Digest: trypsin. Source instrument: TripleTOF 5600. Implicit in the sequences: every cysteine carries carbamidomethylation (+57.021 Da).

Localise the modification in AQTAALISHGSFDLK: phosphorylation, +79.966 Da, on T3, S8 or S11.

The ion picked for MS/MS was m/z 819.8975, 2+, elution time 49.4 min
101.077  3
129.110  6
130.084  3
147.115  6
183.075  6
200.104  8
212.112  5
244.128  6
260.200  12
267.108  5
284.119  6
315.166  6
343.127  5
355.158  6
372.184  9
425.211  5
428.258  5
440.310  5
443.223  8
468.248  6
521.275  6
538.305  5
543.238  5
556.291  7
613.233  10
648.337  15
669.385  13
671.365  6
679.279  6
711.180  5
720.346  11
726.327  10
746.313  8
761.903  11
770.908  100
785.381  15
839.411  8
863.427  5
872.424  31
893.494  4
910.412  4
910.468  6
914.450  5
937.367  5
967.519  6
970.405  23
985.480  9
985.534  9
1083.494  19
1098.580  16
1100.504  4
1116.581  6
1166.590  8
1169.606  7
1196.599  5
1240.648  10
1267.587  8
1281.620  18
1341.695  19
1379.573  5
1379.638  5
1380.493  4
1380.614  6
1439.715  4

A modification at S11 accounts for y6 at 746.313 and b9 at 893.494, whereas one at S8 does not. Agreement with b7 at 669.385, y8 at 970.405 and y9 at 1083.494 is found for S11 but not for T3. Site assignment: S11 (AQTAALISHGS[Phospho]FDLK).

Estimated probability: 99%
Peak identities: y1-NH3 = 130.084; y1 = 147.115; b2-NH3 = 183.075; b2 = 200.104; internal TAA = 244.128; y2 = 260.200; b3-NH3 = 284.119; b4-NH3 = 355.158; b4 = 372.184; b5-H2O = 425.211; b5 = 443.223; b6-H2O = 538.305; y6-H3PO4 = 648.337; b7 = 669.385; y13-H3PO4²⁺ = 671.365; y13²⁺ = 720.346; y6 = 746.313; p-H3PO4²⁺ = 770.908; y7-H3PO4 = 785.381; y8-H3PO4 = 872.424; b9 = 893.494; y8 = 970.405; y9 = 1083.494; y10-H3PO4 = 1098.580; b12-H3PO4 = 1166.590; y12-H3PO4 = 1240.648; y11 = 1267.587; b13-H3PO4 = 1281.620; y13-H3PO4 = 1341.695; b13 = 1379.573; y13 = 1439.715